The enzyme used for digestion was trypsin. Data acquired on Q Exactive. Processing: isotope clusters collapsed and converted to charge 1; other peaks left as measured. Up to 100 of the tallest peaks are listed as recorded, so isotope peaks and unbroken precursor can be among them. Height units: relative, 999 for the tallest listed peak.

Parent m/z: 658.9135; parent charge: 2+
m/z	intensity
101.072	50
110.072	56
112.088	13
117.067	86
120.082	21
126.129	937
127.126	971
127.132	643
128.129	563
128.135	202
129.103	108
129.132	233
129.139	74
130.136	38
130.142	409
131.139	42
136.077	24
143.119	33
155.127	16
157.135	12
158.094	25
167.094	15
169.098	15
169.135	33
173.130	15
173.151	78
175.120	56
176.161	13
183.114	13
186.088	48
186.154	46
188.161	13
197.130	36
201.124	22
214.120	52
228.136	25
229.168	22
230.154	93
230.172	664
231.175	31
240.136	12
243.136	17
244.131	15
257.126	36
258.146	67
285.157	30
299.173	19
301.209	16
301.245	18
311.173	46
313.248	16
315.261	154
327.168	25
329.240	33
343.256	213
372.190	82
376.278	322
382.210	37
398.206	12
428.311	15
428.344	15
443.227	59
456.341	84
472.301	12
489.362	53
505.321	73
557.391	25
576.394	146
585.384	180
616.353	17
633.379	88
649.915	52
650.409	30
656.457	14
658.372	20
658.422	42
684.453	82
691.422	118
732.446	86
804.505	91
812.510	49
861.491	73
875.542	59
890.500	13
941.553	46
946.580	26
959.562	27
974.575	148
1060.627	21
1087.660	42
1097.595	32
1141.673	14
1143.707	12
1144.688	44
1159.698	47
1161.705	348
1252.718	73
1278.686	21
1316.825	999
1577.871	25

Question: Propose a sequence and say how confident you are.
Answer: (+229.16)-ILEVQEK(+229.16)
Probability: 0.99

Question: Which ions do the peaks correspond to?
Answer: 376.278 -> y1 | 505.321 -> y2 | 633.379 -> y3 | 732.446 -> y4 | 861.491 -> y5 | 974.575 -> y6 | 343.256 -> b1 | 456.341 -> b2 | 585.384 -> b3 | 684.453 -> b4 | 812.510 -> b5 | 941.553 -> b6 | 616.353 -> y3-NH3 | 315.261 -> a1 | 428.344 -> a2 | 557.391 -> a3 | 656.457 -> a4 | 649.915 -> precursor-H2O(2+) | 1316.825 -> precursor | 101.072 -> immonium Q | 230.172 -> tag ion | 126.129 -> reporter ion | 127.126 -> reporter ion | 127.132 -> reporter ion | 128.129 -> reporter ion | 128.135 -> reporter ion | 129.132 -> reporter ion | 129.139 -> reporter ion | 130.136 -> reporter ion | 130.142 -> reporter ion | 131.139 -> reporter ion | 231.175 -> tag ion isotope

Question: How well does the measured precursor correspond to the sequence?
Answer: The error is +0.6 ppm relative to the theoretical m/z of 658.9131.

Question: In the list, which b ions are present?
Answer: b1, b2, b3, b4, b5 and b6.